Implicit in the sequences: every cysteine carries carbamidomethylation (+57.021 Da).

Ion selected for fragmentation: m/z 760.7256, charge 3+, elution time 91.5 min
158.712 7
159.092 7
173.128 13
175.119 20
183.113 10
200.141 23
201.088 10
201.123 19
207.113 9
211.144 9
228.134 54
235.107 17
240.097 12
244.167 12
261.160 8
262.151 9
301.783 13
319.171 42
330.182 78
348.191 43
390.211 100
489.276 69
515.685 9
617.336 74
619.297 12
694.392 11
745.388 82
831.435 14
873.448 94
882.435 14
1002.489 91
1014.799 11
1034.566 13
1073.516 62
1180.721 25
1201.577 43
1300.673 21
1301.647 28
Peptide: LSFISFADVVQAEQQQVAGSR
Posterior probability: 0.99
Elemental formula: C100H158N28O33
Error: +0.2 ppm
Backbone bonds with an ion: 14 of 20
Measured neutral mass: 2279.155 Da
Order not fixed by the main ion series: L1-S2, I4-V9
Assignments:
158.712 7 ?
159.092 7 ?
173.128 13 a2
175.119 20 y1
183.113 10 b2-H2O
200.141 23 internal VQ-CO
201.088 10 internal AE
201.123 19 b2
207.113 9 internal SF-CO
211.144 9 ?
228.134 54 internal VQ
235.107 17 internal SF
240.097 12 ?
244.167 12 ?
261.160 8 internal FI
262.151 9 y2
301.783 13 ?
319.171 42 y3
330.182 78 b3-H2O
348.191 43 b3
390.211 100 y4
489.276 69 y5
515.685 9 ?
617.336 74 y6
619.297 12 ?
694.392 11 ?
745.388 82 y7
831.435 14 ?
873.448 94 y8
882.435 14 ?
1002.489 91 y9
1014.799 11 ?
1034.566 13 ?
1073.516 62 y10
1180.721 25 ?
1201.577 43 y11
1300.673 21 y12
1301.647 28 ?

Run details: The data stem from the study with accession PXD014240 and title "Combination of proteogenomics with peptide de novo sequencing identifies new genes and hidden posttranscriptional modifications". Species of origin: Sordaria macrospora. Experimental condition: strain: R19027 (wild type); genotype: wild type; genome: PRJNA391581; material: mycelium; time: 7 days; medium: BMM liquid medium; method: trypsin digestion, pH 8. Proteolysis: trypsin.